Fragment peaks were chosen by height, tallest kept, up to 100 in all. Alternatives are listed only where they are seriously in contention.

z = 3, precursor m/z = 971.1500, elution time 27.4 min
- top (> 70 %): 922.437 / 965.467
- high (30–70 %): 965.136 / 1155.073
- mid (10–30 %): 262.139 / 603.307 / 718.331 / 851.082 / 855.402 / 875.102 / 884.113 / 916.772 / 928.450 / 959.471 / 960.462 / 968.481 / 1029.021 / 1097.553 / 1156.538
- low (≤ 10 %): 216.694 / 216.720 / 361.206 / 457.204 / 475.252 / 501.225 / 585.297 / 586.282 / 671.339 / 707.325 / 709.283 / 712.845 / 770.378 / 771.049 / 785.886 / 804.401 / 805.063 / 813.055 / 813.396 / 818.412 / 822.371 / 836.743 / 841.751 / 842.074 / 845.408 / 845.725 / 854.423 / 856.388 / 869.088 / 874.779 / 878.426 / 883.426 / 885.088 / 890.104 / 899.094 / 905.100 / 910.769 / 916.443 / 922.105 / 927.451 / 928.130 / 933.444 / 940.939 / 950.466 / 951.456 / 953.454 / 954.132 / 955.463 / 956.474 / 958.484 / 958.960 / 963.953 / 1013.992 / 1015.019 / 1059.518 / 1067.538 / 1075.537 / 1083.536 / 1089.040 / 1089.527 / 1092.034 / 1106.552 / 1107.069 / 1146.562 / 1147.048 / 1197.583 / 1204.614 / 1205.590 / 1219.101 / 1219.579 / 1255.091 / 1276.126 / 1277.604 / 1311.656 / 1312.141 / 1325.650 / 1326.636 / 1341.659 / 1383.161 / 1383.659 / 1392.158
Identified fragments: {"y2+": 262.14, "y3+": 361.21, "internal-DQNV": 457.20, "y4+": 475.25, "b5+": 501.23, "y5-H2O+": 585.30, "y5-NH3+": 586.28, "y5+": 603.31, "y11++": 671.34, "y6+": 718.33, "b14++": 785.89, "b15-H2O++": 845.41, "b15++": 854.42, "y7+": 855.40, "y8-H2O+": 950.47, "y8-NH3+": 951.46, "b17-NH3++": 963.95, "p-H2O+++": 965.14, "p-NH3+++": 965.47, "y8+": 968.48, "y17++": 1013.99, "b18++": 1029.02, "y9+": 1067.54, "y18-NH3++": 1083.54, "b19-NH3++": 1089.04, "y18++": 1092.03, "b19++": 1097.55, "b20-NH3++": 1146.56, "b20++": 1155.07, "y20-NH3++": 1197.58, "y10+": 1204.61, "b21++": 1219.10, "y21-NH3++": 1255.09, "b22++": 1276.13, "b12+": 1277.60, "b23++": 1325.65, "y11+": 1341.66, "b24++": 1383.16, "b24++ isotope": 1383.66}
Call: LSGQDVERGTFSHRHHVLHDQNVDK (prob. 99%)
Modifications: none; Theoretical neutral mass: 2910.4233 Da; Explained intensity: 52%; Bonds covered: 15 of 24; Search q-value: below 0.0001; From protein: 2-oxoglutarate dehydrogenase complex component E1 (Ogdh, Q60597); Residues: 673-697; Organism: Mus musculus; Measured neutral mass: 2910.428 Da; Order taken from the database: L1-D5, V6-E7, G9-S12, H13-R14

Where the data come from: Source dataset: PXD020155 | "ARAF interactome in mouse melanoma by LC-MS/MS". Organism: Mus musculus. Experimental condition: strain: NRAS-mutated mouse melanoma cells; material: cultured melanoma cells; medium: HAM F-12 with 10% fetal bovine serum; extract: anti-ARAF immunoprecipitation, on-bead tryptic digest. Digestion was done with trypsin. MS/MS on Q Exactive HF-X, fragmentation by HCD.